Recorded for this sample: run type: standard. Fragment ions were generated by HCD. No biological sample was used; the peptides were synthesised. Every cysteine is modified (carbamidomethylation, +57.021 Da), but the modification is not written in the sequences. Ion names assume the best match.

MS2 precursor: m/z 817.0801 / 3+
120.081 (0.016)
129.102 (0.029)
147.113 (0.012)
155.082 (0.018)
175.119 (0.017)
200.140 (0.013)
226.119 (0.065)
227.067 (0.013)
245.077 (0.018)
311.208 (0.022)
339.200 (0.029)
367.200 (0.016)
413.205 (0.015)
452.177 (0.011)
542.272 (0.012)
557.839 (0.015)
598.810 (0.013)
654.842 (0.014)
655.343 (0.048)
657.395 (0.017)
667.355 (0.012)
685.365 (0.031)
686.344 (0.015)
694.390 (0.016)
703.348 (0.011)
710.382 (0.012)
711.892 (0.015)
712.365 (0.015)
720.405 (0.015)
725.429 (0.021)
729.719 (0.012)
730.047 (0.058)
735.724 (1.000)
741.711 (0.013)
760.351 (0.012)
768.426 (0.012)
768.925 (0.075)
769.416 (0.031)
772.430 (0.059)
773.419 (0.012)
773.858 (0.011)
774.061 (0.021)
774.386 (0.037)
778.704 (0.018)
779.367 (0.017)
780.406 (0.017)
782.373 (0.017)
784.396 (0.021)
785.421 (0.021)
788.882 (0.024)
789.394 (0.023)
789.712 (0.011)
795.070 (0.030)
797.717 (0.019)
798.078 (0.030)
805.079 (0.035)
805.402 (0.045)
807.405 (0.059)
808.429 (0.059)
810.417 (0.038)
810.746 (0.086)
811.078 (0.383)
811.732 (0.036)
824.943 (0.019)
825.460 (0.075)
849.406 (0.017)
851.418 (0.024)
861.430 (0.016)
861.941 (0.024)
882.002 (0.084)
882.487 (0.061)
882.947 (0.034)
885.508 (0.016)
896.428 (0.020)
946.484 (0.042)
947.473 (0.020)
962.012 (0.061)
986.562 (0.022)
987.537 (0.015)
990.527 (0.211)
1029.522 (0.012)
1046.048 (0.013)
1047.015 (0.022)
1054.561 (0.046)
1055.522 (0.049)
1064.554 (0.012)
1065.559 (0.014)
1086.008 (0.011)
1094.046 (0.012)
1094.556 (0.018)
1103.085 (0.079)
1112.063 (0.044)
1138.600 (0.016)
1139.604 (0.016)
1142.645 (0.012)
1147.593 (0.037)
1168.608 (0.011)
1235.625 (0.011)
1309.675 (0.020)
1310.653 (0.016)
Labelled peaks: 175.119 y1, 227.067 b2-H2O, 245.077 b2, 452.177 b4-H2O, 542.272 y9^2, 598.810 y10^2, 655.343 y11^2, 711.892 y12^2, 735.724 y19^3, 768.925 y13^2, 811.078 parent-H2O^3, 825.460 y14^2, 851.418 y7-NH3, 882.002 y15^2, 962.012 y16^2, 990.527 y17^2, 1046.048 y18-NH3^2, 1054.561 y18^2, 1064.554 b19-H2O^2, 1094.556 y19-NH3^2, 1103.085 y19^2, 1235.625 b11-H2O
ID: EDPQGCLLNLLLQSHSRSPER (high, 99%)
Mods: only the fixed ones; Precursor mass error: +0.2 ppm; Backbone bonds with an ion: 12 of 20; Measured neutral mass: 2448.218 Da; Stretches of unproven order: E1-D2, Q13-E20